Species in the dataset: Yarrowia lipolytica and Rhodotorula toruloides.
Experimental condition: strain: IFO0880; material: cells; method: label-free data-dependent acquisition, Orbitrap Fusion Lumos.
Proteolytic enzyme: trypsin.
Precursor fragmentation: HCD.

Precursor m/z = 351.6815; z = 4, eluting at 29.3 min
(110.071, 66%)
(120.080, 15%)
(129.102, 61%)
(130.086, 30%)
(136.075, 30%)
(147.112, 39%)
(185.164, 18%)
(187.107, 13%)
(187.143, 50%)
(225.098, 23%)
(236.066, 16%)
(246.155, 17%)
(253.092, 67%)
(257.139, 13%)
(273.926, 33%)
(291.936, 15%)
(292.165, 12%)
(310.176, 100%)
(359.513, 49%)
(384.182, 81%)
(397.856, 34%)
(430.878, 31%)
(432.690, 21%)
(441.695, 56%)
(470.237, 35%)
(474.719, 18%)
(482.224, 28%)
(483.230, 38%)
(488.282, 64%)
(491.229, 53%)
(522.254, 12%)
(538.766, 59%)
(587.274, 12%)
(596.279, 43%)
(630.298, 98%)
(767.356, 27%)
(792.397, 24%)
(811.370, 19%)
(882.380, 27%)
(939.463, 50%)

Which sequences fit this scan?
LVDHFNRPDYK [0.99]

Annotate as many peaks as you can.
  310.176 y2
  253.092 int(DH)
  110.071 immonium H
  129.102 y1-H2O
  538.766 y8²⁺
  939.463 y7
  359.513 y8³⁺
  596.279 y9²⁺
  147.112 y1
  483.230 int(NRPD)
  470.237 y7²⁺
  397.856 y9³⁺
  430.878 y10³⁺
  130.086 y1-NH3
  136.075 immonium Y
  792.397 y6
  225.098 int(DH-CO)
  185.164 a2
  120.080 immonium F
  587.274 y9-H2O²⁺
  522.254 y4
  292.165 y2-H2O